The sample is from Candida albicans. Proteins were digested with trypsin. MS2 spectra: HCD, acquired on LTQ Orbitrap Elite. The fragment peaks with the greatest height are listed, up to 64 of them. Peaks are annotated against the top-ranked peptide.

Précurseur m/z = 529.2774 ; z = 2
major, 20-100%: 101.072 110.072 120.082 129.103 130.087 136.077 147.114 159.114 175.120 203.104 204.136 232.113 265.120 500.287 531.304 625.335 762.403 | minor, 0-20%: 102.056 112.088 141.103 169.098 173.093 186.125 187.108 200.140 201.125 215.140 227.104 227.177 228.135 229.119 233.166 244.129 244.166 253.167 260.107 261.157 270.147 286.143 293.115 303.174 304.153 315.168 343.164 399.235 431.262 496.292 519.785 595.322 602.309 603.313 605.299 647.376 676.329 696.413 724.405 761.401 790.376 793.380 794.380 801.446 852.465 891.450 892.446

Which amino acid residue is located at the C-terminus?
Lysine, K.

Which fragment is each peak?
110.072 → H immonium
120.082 → F immonium
129.103 → y1-H2O
130.087 → y1-NH3
147.114 → y1
201.125 → a2
229.119 → b2
244.129 → y2-NH3
261.157 → y2
315.168 → a3
343.164 → b3
602.309 → y5

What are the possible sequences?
{"LDNLGFHNK": "99%"}